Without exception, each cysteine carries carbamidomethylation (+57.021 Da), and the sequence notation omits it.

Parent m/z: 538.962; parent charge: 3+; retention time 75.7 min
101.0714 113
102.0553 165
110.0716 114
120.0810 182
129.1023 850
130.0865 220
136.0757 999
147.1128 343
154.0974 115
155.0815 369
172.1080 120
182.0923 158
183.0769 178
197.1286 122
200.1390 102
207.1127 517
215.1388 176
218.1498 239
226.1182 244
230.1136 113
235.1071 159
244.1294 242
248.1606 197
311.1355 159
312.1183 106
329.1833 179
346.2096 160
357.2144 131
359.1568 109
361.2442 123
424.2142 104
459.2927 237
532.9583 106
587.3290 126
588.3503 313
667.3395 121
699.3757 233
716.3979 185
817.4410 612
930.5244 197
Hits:
1) QAEIDKITQEIQAK, very strong
Mods: none; Elemental formula: C69H119N19O25; Share of listed intensity explained: 61%; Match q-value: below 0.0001; Species: Helicobacter cinaedi; Observed mass: 1613.864 Da; Stretches of unproven order: Q1-I4, D5-K6, Q9-E10
What each peak is: 147.1128 y1, 218.1498 y2, 346.2096 y3, 459.2927 y4, 716.3979 y6, 817.4410 y7, 930.5244 y8, 587.3290 y10(2+), 129.1023 y1-H2O, 130.0865 y1-NH3, 200.1390 y2-H2O, 329.1833 y3-NH3, 182.0923 b2-H2O, 183.0769 b2-NH3, 311.1355 b3-H2O, 312.1183 b3-NH3, 424.2142 b4-H2O, 667.3395 b6-H2O, 101.0714 a1, 172.1080 a2, 532.9583 precursor-H2O(3+), 197.1286 int IT-H2O, 215.1388 int IT, 230.1136 int TQ, 244.1294 int DK, 357.2144 int IDK, 359.1568 int TQE, 102.0553 immonium E

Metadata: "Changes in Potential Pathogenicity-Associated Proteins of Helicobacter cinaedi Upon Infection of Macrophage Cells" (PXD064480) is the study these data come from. The sample analysed here came from Helicobacter cinaedi CCUG 18818 = ATCC BAA-847. Recorded for this sample: strain: ATCC BAA-847. Digestion of the proteins employed trypsin. The instrument was Q Exactive HF.